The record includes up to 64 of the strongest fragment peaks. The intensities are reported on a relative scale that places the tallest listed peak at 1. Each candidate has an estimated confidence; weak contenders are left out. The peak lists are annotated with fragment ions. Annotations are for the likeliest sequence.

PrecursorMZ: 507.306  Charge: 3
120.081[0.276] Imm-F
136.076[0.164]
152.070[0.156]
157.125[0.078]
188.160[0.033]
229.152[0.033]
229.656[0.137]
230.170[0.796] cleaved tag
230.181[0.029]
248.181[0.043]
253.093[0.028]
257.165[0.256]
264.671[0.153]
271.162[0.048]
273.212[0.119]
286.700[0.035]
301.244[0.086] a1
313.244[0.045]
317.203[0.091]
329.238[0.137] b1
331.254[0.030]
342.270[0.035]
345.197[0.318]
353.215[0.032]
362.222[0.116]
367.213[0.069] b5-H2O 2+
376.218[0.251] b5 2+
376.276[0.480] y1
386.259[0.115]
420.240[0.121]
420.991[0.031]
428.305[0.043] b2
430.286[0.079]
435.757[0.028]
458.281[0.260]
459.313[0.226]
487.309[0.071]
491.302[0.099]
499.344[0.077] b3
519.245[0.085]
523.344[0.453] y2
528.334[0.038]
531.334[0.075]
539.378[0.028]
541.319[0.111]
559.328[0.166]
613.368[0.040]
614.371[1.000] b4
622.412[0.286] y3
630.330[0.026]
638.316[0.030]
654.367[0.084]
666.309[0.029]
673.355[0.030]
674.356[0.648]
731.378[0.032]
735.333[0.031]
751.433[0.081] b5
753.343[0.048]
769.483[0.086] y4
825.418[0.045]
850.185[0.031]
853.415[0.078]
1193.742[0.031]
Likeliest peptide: [TMT6plex]-VVADHFVFK[TMT6plex]
Posterior probability: 99%
PTMs: a TMT 6/10/11-plex tag on the N-terminus and a TMT 6/10/11-plex tag on K9 | Intensity explained: 47% | Bonds covered: 8 of 8 | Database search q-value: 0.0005 | Source protein: DGAT1/2-independent enzyme synthesizing storage lipids (TMEM68, Q96MH6) | Position in protein: 154-162 | Taxon: Homo sapiens

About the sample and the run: Sampled organism(s): Homo sapiens. The sample: material: lung tissue; clinical group: never-smoker lung adenocarcinoma without EGFR or ALK alteration; extract: tryptic peptides, high-pH reversed-phase fraction, global proteome; fraction: 12. Protein digestion was performed with trypsin. The instrument was Q Exactive, and the fragmentation method was HCD.